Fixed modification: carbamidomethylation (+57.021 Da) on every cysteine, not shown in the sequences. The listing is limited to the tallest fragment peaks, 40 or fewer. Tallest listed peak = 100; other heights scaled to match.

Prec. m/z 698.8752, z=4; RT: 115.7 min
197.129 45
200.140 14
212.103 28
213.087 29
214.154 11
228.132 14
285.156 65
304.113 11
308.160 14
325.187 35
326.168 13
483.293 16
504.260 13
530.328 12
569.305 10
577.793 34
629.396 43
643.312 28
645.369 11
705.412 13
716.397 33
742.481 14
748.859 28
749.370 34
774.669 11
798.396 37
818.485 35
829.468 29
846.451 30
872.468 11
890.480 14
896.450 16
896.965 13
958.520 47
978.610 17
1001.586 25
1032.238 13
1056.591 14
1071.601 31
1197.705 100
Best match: RPESVIGMHFMNPVPVMQLVEIIR (confidence 0.65) / RPESVIGMHFMNPVPVMQLVELIR (confidence 0.25)
Fragment ions (first sequence):
internal PV	197.129
internal NP	212.103
b5++	285.156
b9++	504.260
y4	530.328
b5	569.305
b10++	577.793
y5	629.396
b11++	643.312
y6	742.481
b13++	748.859
b14++	798.396
b16++	896.450
y8	1001.586
y10	1197.705

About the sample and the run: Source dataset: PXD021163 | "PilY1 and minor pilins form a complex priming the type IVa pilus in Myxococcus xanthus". The sample is from Myxococcus xanthus DK 1622. Experimental condition: strain: DK1622 derivative. Proteins were digested with trypsin. Mass spectrometer used: Q Exactive.